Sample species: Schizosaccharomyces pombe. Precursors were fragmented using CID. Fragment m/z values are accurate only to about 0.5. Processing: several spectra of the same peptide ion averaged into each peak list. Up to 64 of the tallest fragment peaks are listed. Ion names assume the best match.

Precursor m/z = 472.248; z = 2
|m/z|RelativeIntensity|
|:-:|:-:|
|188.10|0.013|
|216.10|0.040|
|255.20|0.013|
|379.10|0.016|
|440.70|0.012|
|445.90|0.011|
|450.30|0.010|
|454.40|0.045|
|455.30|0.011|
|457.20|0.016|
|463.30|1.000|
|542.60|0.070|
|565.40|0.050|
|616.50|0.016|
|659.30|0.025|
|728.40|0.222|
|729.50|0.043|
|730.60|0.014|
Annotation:
| m/z | ion |
|---|---|
| 565.40 | y5 |
| 728.40 | y6 |
| 216.10 | b2 |
| 463.30 | precursor-H2O^2+ |
| 729.50 | y6 isotope |
Rank 1: NTYSALFK (prob. 90%)
Chemical formula: C44H66N10O13 | Theoretical neutral mass: 942.4811 Da | Bonds covered: 2 of 7 | Organism: Schizosaccharomyces pombe | Stretches of unproven order: N1-T2, S4-K8